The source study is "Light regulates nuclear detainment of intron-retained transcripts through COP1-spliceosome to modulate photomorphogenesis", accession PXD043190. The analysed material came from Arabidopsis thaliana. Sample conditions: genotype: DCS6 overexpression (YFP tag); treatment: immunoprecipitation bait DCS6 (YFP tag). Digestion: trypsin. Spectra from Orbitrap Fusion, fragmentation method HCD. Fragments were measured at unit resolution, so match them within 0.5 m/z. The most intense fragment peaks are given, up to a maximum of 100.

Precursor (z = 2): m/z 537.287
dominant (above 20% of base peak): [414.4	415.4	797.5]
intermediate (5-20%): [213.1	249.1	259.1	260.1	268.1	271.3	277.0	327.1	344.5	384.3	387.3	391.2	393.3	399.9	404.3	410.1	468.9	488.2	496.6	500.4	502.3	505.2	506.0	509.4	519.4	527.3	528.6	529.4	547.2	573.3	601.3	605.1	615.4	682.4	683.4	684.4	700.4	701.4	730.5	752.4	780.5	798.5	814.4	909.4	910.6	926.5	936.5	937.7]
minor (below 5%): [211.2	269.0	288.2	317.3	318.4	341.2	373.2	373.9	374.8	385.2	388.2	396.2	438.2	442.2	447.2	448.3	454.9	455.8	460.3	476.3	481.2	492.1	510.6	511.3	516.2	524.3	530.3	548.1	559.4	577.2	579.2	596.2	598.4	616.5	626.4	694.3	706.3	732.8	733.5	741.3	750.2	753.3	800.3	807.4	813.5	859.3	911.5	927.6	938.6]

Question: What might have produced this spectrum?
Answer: M(ox)ENGVIPGIK, probability 99%

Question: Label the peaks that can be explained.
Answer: y4 at 414.4 | y5 +I at 527.3 | y6 +V at 626.4 | y7 +G at 683.4 | y8 +N at 797.5 | y9 +E at 926.5 | b2 +M(ox)E at 277.0 | b3 +N at 391.2 | b5 +GV at 547.2 | b8 +IPG at 814.4 | y8-NH3 at 780.5 | b2-H2O at 259.1 | a2 at 249.1 | p-H2O++ at 528.6 | y4 isotope at 415.4 | y8 isotope at 798.5